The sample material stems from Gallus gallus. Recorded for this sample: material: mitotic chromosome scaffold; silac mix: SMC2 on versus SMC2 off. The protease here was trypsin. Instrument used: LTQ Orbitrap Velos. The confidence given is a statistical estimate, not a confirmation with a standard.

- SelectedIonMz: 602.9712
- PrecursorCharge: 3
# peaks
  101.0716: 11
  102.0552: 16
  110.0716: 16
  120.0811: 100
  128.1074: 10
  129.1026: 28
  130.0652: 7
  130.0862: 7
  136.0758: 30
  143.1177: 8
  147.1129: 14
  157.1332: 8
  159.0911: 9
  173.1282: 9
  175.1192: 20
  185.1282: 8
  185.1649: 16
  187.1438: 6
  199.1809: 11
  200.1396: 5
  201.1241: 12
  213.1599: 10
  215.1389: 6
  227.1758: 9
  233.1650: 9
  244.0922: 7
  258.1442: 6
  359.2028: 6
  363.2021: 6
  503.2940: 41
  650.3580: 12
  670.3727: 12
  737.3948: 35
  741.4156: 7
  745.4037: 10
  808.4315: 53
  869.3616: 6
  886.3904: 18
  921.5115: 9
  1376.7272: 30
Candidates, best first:
1) GDADQATNILASFGLSAR: highly likely
Precursor error: +0.5 ppm; Bond coverage: 7 of 17; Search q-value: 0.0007; Order not fixed by the main ion series: G1-A3, D4-I9, G14-A17
Labelled peaks: 175.1192 -> y1 +R; 503.2940 -> y5; 650.3580 -> y6 +F; 737.3948 -> y7 +S; 808.4315 -> y8 +A; 921.5115 -> y9 +L; 244.0922 -> b3 +GDA; 886.3904 -> b9; 869.3616 -> b9-NH3; 157.1332 -> int. LA-CO; 173.1282 -> int. LS-CO; 185.1282 -> int. LA; 199.1809 -> int. IL-CO; 201.1241 -> int. LS; 227.1758 -> int. IL; 258.1442 -> int. GLS; 101.0716 -> imm. Q; 120.0811 -> imm. F